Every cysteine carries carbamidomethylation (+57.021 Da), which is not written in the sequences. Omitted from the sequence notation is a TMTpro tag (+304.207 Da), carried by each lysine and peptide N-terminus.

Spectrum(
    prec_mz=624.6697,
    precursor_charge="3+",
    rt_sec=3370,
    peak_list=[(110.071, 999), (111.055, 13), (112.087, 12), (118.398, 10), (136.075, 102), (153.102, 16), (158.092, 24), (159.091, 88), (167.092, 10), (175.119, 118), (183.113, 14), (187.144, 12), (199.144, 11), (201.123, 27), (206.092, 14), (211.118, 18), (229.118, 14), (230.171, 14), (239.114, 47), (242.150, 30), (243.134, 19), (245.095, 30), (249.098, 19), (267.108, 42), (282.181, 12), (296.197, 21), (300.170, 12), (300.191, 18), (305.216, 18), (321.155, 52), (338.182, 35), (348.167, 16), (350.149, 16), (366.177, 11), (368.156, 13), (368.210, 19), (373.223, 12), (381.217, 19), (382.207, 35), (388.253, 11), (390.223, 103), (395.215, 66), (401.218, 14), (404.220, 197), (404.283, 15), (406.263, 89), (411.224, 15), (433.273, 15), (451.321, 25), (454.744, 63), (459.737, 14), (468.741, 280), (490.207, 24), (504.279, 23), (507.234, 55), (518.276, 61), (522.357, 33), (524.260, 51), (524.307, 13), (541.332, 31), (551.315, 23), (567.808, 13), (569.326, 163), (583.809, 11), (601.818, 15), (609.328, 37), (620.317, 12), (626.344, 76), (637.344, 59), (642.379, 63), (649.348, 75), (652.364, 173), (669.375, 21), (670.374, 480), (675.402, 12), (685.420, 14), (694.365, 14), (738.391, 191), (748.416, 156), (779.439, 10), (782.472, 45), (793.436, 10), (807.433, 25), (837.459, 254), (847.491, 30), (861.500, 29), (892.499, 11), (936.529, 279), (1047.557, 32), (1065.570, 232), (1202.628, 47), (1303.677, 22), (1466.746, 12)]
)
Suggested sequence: TYTHEVVTLWYR
P(correct): 0.99
Calculated mass: 1870.9902 Da; Share of listed intensity explained: 81%; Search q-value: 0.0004
Annotated peaks:
mz,ion
110.071,immonium H
112.087,immonium R-NH3
136.075,immonium Y
158.092,y1-NH3+
159.091,immonium W
175.119,y1+
183.113,int VT-H2O
199.144,int VV
201.123,int VT
211.118,int TH-CO
229.118,int EV
239.114,int TH
249.098,int HE-H2O
267.108,int HE
282.181,int VVT-H2O
300.170,int LW
300.191,int VVT
305.216,tag ion
321.155,y2-NH3+
338.182,y2+
348.167,int HEV-H2O
350.149,int WY
366.177,int HEV
368.156,int THE
395.215,b4-H2O++
401.218,int TLW
404.220,b4++
406.263,b1+
459.737,b5-H2O++
468.741,b5++
507.234,y3-NH3+
518.276,b6++
524.260,y3+
541.332,a2+
551.315,b2-H2O+
567.808,b7++
569.326,b2+
601.818,y9++
609.328,b8-H2O++
620.317,y4-NH3+
637.344,y4+
642.379,a3+
652.364,b3-H2O+
670.374,b3+
738.391,y5+
779.439,a4+
807.433,b4+
837.459,y6+
936.529,y7+
1047.557,y8-H2O+
1065.570,y8+
1202.628,y9+
1303.677,y10+
1466.746,y11+

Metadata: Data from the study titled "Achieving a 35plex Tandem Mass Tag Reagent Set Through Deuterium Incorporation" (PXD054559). Derived from Homo sapiens. Experimental condition: material: cells. Enzymatic digestion was performed using trypsin. Precursors were fragmented using HCD.